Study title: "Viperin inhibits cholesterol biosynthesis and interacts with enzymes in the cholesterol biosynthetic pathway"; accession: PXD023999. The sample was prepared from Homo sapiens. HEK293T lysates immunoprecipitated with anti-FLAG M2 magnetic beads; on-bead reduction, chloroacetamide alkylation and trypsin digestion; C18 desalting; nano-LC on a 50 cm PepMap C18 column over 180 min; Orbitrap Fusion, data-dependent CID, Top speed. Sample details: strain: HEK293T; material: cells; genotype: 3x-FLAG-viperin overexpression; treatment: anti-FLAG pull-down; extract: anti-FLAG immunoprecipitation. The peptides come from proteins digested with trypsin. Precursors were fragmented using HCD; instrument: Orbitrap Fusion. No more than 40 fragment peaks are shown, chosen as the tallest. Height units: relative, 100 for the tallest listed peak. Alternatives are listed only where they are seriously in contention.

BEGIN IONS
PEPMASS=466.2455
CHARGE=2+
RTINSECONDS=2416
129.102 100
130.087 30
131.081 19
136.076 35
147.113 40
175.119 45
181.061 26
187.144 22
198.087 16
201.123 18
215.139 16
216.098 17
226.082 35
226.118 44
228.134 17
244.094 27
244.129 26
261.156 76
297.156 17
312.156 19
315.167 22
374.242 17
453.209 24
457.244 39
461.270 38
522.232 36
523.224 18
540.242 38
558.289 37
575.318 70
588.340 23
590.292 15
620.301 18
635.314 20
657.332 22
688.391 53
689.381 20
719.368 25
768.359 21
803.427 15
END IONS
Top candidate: QDINSLNK
Confidence in the match: 0.99
Other possibilities: n/a
Calculated mass: 930.4771 Da
Precursor error: -0.7 ppm
Intensity explained: 64%
Protein's organism: Homo sapiens
Precursor neutral mass: 930.476 Da
Ion assignments: 147.11 y(1), 261.16 y(2), 374.24 y(3), 461.27 y(4), 575.32 y(5), 688.39 y(6), 803.43 y(7), 244.09 b(2), 129.10 y(1)-H2O, 130.09 y(1)-NH3, 244.13 y(2)-NH3, 558.29 y(5)-NH3, 226.08 b(2)-H2O, 453.21 b(4)-H2O, 540.24 b(5)-H2O, 768.36 b(7)-NH3, 216.10 a(2), 457.24 p-H2O²⁺, 201.12 internal-SL, 228.13 internal-IN, 297.16 internal-INS-H2O, 315.17 internal-INS